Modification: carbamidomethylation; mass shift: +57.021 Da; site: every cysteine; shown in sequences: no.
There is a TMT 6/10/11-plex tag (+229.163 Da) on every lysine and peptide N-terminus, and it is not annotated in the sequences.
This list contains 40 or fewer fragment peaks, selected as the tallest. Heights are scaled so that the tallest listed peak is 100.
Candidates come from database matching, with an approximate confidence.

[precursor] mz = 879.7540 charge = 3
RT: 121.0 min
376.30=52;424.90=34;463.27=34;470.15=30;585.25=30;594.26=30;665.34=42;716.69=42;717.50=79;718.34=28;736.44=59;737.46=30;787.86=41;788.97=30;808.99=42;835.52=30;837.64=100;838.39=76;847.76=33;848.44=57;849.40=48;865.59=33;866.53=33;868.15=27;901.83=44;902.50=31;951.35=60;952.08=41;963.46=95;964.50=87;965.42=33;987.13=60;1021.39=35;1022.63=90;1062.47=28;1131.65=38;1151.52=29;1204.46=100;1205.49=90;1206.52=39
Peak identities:
- 376.30: y1 +K
- 848.44: y5
- 424.90: y5^2
- 963.46: y6 +D
- 1062.47: y7 +V
- 716.69: y10^2 +PCL
- 1204.46: b7
- 787.86: b10^2 +PCL
- 837.64: b11^2 +V
- 1205.49: b7 iso1
Top hit: QWQCDQEPCLVDPDM[Oxidation]IK selected as M+1
Est. probability: 45%
Alternatives: Q[Deamidated]WQCDQEPCLVDP[Oxidation]DMIK - 10%; Q[Deamidated]WQCDQEPCLVDPDM[Oxidation]IK - 10%; QWQCDQ[Deamidated]EPCLVDPDM[Oxidation]IK - 5%; another sequence or form - 30%
Observed mass: 2636.240 Da (M+1 peak)

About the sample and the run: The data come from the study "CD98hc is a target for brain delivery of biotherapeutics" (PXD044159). Sample organism: Homo sapiens. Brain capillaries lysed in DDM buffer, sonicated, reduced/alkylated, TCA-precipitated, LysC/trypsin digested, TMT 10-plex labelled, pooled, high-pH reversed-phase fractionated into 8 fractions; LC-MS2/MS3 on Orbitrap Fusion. Digestion protease: trypsin. MS/MS on Orbitrap Fusion, fragmentation by CID. Fragments were measured at unit resolution, so match them within 0.5 m/z.